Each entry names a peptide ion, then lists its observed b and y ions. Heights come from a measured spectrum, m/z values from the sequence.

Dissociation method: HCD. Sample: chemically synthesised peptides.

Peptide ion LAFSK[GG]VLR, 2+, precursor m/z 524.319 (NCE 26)
mz=175.12 int=13 "y1"
mz=185.13 int=35 "b2"
mz=288.20 int=11 "y2"
mz=315.21 int=1 "y4++"
mz=332.20 int=6 "b3"
mz=358.72 int=5 "y5++"
mz=387.27 int=12 "y3"
mz=419.23 int=3 "b4"
mz=432.26 int=100 "y6++"
mz=467.78 int=24 "y7++"
mz=629.41 int=16 "y4"
mz=661.37 int=3 "b5"
mz=716.44 int=48 "y5"
mz=760.44 int=6 "b6"
mz=863.51 int=72 "y6"
mz=873.52 int=7 "b7"
mz=934.55 int=21 "y7"

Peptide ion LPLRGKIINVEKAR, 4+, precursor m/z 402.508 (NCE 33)
mz=175.12 int=8 "y1"
mz=187.63 int=1 "y3++"
mz=211.14 int=2 "b2"
mz=246.16 int=8 "y2"
mz=301.68 int=4 "y5++"
mz=333.23 int=11 "b6++"
mz=358.71 int=7 "y6++"
mz=374.25 int=44 "y3"
mz=389.77 int=15 "b7++"
mz=415.25 int=7 "y7++"
mz=428.60 int=2 "y11+++"
mz=466.30 int=23 "y12+++"
mz=471.79 int=2 "y8++"
mz=498.65 int=100 "y13+++"
mz=503.29 int=40 "y4"
mz=602.36 int=21 "y5"
mz=617.39 int=2 "b11++"
mz=665.45 int=15 "b6"
mz=698.94 int=1 "y12++"
mz=716.40 int=30 "y6"
mz=778.53 int=6 "b7"
mz=829.49 int=6 "y7"

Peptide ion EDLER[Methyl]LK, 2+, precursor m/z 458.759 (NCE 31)
mz=147.11 int=31 "y1"
mz=245.08 int=34 "b2"
mz=260.20 int=11 "y2"
mz=280.18 int=7 "y4++"
mz=336.72 int=90 "y5++"
mz=358.16 int=3 "b3"
mz=394.24 int=37 "y6++"
mz=430.31 int=54 "y3"
mz=559.36 int=100 "y4"
mz=657.32 int=13 "b5"
mz=672.44 int=83 "y5"
mz=770.40 int=22 "b6"
mz=787.47 int=36 "y6"

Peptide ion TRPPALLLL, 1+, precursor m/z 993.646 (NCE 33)
mz=258.16 int=16 "b2"
mz=523.30 int=3 "b5"
mz=636.38 int=6 "b6"
mz=736.50 int=100 "y7"
mz=749.47 int=6 "b7"
mz=862.55 int=12 "b8"

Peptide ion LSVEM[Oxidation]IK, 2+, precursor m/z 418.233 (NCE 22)
mz=147.11 int=2 "y1"
mz=201.12 int=44 "b2"
mz=260.20 int=2 "y2"
mz=318.18 int=10 "y5++"
mz=361.69 int=3 "y6++"
mz=407.23 int=5 "y3"
mz=536.27 int=26 "y4"
mz=576.27 int=1 "b5"
mz=635.34 int=93 "y5"
mz=722.38 int=100 "y6"

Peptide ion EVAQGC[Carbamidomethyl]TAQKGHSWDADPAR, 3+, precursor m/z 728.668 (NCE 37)
mz=175.12 int=17 "y1"
mz=229.12 int=11 "b2"
mz=343.21 int=100 "y3"
mz=529.27 int=17 "y5"
mz=620.30 int=6 "y11++"
mz=644.30 int=8 "y6"
mz=719.84 int=6 "y13++"
mz=830.38 int=12 "y7"
mz=878.89 int=17 "y16++"
mz=917.41 int=15 "y8"
mz=978.44 int=5 "y18++"
mz=1054.47 int=9 "y9"
mz=1111.49 int=19 "y10"
mz=1239.59 int=11 "y11"
mz=1367.65 int=4 "y12"

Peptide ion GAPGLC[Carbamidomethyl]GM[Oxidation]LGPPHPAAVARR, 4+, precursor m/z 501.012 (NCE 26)
mz=129.07 int=6 "b2"
mz=175.12 int=6 "y1"
mz=357.88 int=32 "y10+++"
mz=370.73 int=15 "y7++"
mz=376.88 int=6 "y11+++"
mz=396.22 int=3 "b5"
mz=414.58 int=3 "y12+++"
mz=439.26 int=6 "y8++"
mz=482.60 int=3 "y14+++"
mz=487.79 int=53 "y9++"
mz=535.94 int=15 "y15+++"
mz=536.31 int=100 "y10++"
mz=564.82 int=65 "y11++"
mz=573.64 int=6 "y16+++"
mz=592.64 int=6 "y17+++"
mz=621.36 int=35 "y12++"
mz=624.99 int=47 "y18+++"
mz=694.88 int=3 "y13++"
mz=723.39 int=9 "y14++"
mz=740.45 int=3 "y7"

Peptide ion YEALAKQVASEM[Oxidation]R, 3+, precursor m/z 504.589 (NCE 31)
mz=175.12 int=44 "y1"
mz=293.11 int=100 "b2"
mz=305.14 int=3 "y5++"
mz=322.15 int=16 "y2"
mz=364.15 int=39 "b3"
mz=451.20 int=13 "y3"
mz=477.23 int=10 "b4"
mz=482.75 int=35 "y8++"
mz=518.27 int=40 "y9++"
mz=538.23 int=66 "y4"
mz=574.81 int=23 "y10++"
mz=609.27 int=87 "y5"
mz=610.33 int=81 "y11++"
mz=674.85 int=58 "y12++"
mz=708.33 int=55 "y6"
mz=804.43 int=16 "b7"
mz=836.39 int=55 "y7"
mz=903.49 int=5 "b8"
mz=964.49 int=11 "y8"
mz=1035.53 int=5 "y9"

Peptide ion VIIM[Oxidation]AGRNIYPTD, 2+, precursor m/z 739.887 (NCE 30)
mz=213.16 int=14 "b2"
mz=235.09 int=13 "y2"
mz=326.24 int=3 "b3"
mz=332.15 int=100 "y3"
mz=436.24 int=8 "b8++"
mz=492.79 int=6 "b9++"
mz=495.21 int=14 "y4"
mz=871.48 int=9 "b8"
mz=935.46 int=17 "y8"
mz=984.57 int=22 "b9"
mz=1006.50 int=8 "y9"
mz=1147.63 int=67 "b10"
mz=1153.53 int=11 "y10"
mz=1266.61 int=6 "y11"

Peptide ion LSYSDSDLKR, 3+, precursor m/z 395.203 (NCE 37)
mz=175.12 int=100 "y1"
mz=201.12 int=37 "b2"
mz=208.65 int=7 "y3++"
mz=303.21 int=17 "y2"
mz=309.68 int=9 "y5++"
mz=367.20 int=4 "y6++"
mz=410.71 int=4 "y7++"
mz=416.30 int=52 "y3"
mz=531.32 int=13 "y4"
mz=618.36 int=57 "y5"
mz=733.38 int=29 "y6"
mz=820.42 int=70 "y7"
mz=983.48 int=2 "y8"

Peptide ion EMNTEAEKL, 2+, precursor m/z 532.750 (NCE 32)
mz=132.10 int=25 "y1"
mz=260.20 int=100 "y2"
mz=261.09 int=21 "b2"
mz=345.69 int=2 "y6++"
mz=375.13 int=7 "b3"
mz=389.24 int=31 "y3"
mz=460.28 int=86 "y4"
mz=468.23 int=2 "y8++"
mz=476.18 int=3 "b4"
mz=589.32 int=66 "y5"
mz=605.22 int=2 "b5"
mz=690.37 int=61 "y6"
mz=804.41 int=98 "y7"
mz=935.45 int=9 "y8"